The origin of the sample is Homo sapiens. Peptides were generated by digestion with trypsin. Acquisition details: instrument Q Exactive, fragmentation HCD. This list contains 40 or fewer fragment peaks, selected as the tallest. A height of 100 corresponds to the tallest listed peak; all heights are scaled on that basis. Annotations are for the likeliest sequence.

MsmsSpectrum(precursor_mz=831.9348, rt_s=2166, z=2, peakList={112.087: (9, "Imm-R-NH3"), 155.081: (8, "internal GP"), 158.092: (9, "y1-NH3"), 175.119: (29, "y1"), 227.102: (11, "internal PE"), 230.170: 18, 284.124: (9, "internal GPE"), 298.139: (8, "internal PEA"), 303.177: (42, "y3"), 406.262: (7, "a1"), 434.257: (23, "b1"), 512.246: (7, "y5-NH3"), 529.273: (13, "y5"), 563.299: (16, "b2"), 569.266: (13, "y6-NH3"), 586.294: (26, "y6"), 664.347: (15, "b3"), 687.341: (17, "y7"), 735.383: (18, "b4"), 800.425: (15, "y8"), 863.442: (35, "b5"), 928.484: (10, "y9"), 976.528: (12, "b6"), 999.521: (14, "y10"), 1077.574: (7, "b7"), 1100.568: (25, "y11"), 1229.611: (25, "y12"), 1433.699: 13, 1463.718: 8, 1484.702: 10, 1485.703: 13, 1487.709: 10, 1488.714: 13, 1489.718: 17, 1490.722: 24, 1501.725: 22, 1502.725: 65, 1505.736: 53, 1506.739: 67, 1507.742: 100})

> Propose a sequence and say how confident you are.
(+304.21)-EETAQLTGPEAGR, very strong

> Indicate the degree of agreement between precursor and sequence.
The theoretical m/z is 831.9345, which gives an error of +0.3 ppm.

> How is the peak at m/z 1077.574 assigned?
m/z 1077.574 is labelled b7, which refers to the first 7 residues (EETAQLT), charge 1+.